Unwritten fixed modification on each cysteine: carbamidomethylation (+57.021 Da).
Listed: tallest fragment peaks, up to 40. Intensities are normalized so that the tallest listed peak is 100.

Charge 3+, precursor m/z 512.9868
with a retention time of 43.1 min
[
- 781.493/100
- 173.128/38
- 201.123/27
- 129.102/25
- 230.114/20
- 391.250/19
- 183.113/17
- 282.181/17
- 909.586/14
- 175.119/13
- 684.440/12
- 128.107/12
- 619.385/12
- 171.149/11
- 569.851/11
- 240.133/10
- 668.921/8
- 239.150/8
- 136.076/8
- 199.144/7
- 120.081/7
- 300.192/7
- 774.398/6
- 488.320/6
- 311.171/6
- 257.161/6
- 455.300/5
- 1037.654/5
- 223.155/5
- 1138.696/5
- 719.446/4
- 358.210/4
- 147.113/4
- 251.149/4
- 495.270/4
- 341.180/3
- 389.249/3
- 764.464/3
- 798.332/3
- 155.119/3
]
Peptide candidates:
- VTVVTQKPPVVTLR | 0.99
Elemental formula: C70H125N19O19 | Mass error: -0.9 ppm | Share of listed intensity explained: 78% | Backbone bonds with an ion: 11 of 13 | Precursor neutral mass: 1535.939 Da | Termini: one end was not made by the enzyme
Peak annotations: 175.119 -> y1, 389.249 -> y3, 488.320 -> y4, 684.440 -> y6, 781.493 -> y7, 391.250 -> y7^2, 909.586 -> y8, 455.300 -> y8^2, 1037.654 -> y9, 1138.696 -> y10, 569.851 -> y10^2, 619.385 -> y11^2, 668.921 -> y12^2, 719.446 -> y13^2, 201.123 -> b2, 300.192 -> b3, 764.464 -> y7-NH3, 183.113 -> b2-H2O, 282.181 -> b3-H2O, 173.128 -> a2, 171.149 -> internal VV-CO, 199.144 -> internal VV, 230.114 -> internal TQ, 257.161 -> internal QK, 358.210 -> internal TQK

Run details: Source species: Dicentrarchus labrax. Conditions of this sample: material: blood serum. The sample was digested using trypsin. Instrument | Orbitrap Exploris 480.